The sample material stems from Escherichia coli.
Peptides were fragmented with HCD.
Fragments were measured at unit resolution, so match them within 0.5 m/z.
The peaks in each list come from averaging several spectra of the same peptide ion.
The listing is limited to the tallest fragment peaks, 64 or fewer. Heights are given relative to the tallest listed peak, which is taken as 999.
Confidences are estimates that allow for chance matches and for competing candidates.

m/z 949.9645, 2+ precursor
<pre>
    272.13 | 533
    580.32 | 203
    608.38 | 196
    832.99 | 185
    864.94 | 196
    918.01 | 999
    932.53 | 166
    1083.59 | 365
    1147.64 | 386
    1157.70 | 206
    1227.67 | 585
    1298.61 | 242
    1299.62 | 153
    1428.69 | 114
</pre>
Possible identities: {"GIWNHGSPLFM[+15.9949]EIEPR": "90%"}
Modified residues: oxidation on M11
Chemical formula: C86H127N23O24S
Intensity explained: 36%
Cleavages seen: 5 of 15
From protein: Nucleoside-specific channel-forming protein Tsx (tsx, P0A927)
Species: Escherichia coli
Residues the ladder does not order: G1-I2, W3-N4, G6-S7, P8-E14, P15-R16
Fragment annotation:
- y2, 272.13
- y9, 1147.64
- y12, 1428.69
- y14++, 864.94
- b5, 608.38
- a5, 580.32